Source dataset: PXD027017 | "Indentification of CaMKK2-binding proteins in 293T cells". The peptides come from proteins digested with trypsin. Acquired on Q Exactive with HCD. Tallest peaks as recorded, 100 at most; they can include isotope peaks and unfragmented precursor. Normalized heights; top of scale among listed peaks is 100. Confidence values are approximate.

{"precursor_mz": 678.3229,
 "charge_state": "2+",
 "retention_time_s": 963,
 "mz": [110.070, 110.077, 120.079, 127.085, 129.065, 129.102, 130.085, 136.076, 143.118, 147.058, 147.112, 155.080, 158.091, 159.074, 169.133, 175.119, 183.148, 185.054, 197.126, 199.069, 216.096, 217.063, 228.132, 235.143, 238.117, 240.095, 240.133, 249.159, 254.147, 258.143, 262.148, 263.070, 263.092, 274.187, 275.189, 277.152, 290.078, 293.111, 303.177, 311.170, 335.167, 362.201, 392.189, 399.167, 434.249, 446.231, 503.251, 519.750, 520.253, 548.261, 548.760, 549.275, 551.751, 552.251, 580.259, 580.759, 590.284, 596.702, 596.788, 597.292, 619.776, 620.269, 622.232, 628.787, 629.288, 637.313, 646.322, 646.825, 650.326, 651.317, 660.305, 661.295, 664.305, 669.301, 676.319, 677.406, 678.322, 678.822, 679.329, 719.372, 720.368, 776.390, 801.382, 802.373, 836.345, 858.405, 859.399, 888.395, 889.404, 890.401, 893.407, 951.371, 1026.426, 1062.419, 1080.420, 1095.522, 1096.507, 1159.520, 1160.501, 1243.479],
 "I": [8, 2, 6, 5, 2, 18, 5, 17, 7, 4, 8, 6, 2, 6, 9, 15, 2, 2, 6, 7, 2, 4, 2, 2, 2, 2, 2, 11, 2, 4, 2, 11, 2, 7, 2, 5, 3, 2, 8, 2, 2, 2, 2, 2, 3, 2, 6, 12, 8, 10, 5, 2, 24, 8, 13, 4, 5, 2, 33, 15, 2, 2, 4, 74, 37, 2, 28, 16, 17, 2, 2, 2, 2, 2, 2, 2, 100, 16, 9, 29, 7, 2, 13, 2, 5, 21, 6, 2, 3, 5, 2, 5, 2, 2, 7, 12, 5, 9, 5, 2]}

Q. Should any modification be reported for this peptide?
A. Yes. Present: oxidation on M5.

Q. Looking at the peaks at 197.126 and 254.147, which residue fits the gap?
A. Measured gap 57.021 versus residue mass 57.021: a match to glycine (G).

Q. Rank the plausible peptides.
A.
1) VPGPM[Oxidation]GPNSGPSSR (secure, 99%)

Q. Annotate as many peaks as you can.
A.
* 175.119 = y1
* 262.148 = y2
* 446.231 = y4
* 503.251 = y5
* 590.284 = y6
* 801.382 = y8
* 858.405 = y9
* 551.751 = y11++
* 1159.520 = y12
* 580.259 = y12++
* 628.787 = y13++
* 197.126 = b2
* 254.147 = b3
* 158.091 = y1-NH3
* 392.189 = y8-H2O++
* 519.750 = y11-CH4SO++
* 548.261 = y12-CH4SO++
* 596.788 = y13-CH4SO++
* 619.776 = y13-H2O++
* 620.269 = y13-NH3++
* 836.345 = b9-NH3
* 169.133 = a2
* 646.322 = p-CH4SO++
* 669.301 = p-H2O++
* 678.322 = p++
* 399.167 = internal PGPM[Oxidation]
* 520.253 = y11-CH4SO++ 13C
* 548.760 = y12-CH4SO++ 13C
* 552.251 = y11++ 13C
* 580.759 = y12++ 13C
* 597.292 = y13-CH4SO++ 13C
* 629.288 = y13++ 13C
* 646.825 = p-CH4SO++ 13C
* 678.822 = p++ 13C
* 679.329 = p++ 13C2
Probably mixed in: IYEDGDDDMKR [z=2] - b2 277.152, y3 434.249, y4 549.275, y5 664.305, y9 1080.420, y10 1243.479